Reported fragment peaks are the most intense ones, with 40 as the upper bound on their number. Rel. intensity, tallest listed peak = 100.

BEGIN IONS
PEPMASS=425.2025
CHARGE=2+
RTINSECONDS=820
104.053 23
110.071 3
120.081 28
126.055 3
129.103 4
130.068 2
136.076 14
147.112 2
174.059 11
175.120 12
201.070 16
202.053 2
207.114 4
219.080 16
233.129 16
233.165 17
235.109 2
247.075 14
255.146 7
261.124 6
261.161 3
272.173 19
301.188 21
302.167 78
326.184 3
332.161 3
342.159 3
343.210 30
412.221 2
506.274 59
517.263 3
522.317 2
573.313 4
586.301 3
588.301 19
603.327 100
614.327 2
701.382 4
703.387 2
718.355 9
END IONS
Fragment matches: y1 (175.12), y2 (272.17), y3 (343.21), y4 (506.27), y5 (603.33), y5²⁺ (302.17), y6 (718.36), b2 (247.08), y2-NH3 (255.15), y3-NH3 (326.18), y5-NH3 (586.30), a2 (219.08), int. YA-CO (207.11), int. PY-CO (233.13), int. YA (235.11), int. PY (261.12), int. PYA (332.16), Imm-M (104.05), Imm-Y (136.08)
Best candidate: MDPYAPR
Confidence: high, 99%
Lower-ranked matches: none in contention
Modified residues: none
Calculated monoisotopic mass: 848.3851 Da
Error: +6.3 ppm
Share of listed intensity explained: 73%
Bonds covered: 6 of 6
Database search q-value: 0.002
Protein: Fumarate hydratase subunit beta (SAMN02745219_00423, A0A1M6BK65)
Position in protein: 85-91
Measured neutral mass: 848.390 Da
Residues whose order the peaks leave open: none

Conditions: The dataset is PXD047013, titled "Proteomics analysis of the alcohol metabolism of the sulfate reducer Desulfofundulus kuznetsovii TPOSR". The biological source of the sample is Desulfofundulus sp. TPOSR. Sample conditions: strain: TPOSR (DSM 110707); genome: GCF_011393055.1; material: cells; treatment: lactate (20 mM) as electron donor; time: mid-exponential phase. Proteins were digested with trypsin. Note that the data were acquired on Orbitrap Exploris 480 with HCD fragmentation.